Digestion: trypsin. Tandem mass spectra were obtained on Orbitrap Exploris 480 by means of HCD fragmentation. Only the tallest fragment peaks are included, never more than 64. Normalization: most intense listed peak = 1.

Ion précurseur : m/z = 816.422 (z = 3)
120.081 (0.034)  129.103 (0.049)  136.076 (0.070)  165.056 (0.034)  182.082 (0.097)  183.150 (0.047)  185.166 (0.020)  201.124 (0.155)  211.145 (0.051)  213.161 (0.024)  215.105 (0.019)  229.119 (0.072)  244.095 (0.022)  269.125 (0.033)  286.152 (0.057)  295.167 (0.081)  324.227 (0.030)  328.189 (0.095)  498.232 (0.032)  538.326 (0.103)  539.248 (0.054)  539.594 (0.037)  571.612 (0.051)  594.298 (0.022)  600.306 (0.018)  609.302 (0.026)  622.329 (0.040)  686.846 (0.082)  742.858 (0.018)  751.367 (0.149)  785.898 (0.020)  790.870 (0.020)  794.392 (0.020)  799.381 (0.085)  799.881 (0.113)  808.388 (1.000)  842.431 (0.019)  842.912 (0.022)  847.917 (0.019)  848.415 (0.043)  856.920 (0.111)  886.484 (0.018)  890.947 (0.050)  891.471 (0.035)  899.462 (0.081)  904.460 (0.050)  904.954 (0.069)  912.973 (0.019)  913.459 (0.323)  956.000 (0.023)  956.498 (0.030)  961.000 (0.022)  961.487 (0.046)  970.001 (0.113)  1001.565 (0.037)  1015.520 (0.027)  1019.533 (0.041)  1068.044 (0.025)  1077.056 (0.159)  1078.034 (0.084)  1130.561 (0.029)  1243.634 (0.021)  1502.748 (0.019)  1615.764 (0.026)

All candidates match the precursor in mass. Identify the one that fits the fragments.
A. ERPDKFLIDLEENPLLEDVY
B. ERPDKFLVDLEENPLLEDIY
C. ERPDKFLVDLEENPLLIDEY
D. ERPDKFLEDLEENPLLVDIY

Selected: D, ERPDKFLEDLEENPLLVDIY. The matched b and y ions number 4 for A, 7 for B, 4 for C and 18 for D.

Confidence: very high
Ions assigned: 120.081 imm. F, 136.076 imm. Y, 182.082 y1+, 183.150 internal PL-CO, 185.166 internal LV-CO, 201.124 internal DL-CO, 211.145 internal PL, 213.161 internal LV, 215.105 internal VD, 229.119 internal DL, 244.095 internal EN, 269.125 b2-NH3+, 286.152 b2+, 295.167 y2+, 328.189 internal LVD, 498.232 b4+, 538.326 internal PLLVD, 609.302 b5-NH3+, 622.329 b10++, 686.846 b11++, 742.858 b12-NH3++, 751.367 b12++, 799.381 b13-H2O++, 799.881 b13-NH3++, 808.388 b13++, 847.917 b14-H2O++, 856.920 b14++, 886.484 b7+, 904.460 b15-H2O++, 904.954 b15-NH3++, 913.459 b15++, 961.000 b16-H2O++, 961.487 b16-NH3++, 970.001 b16++, 1015.520 b8+, 1019.533 b17++, 1068.044 b18-H2O++, 1077.056 b18++, 1130.561 b9+, 1243.634 b10+, 1615.764 b13+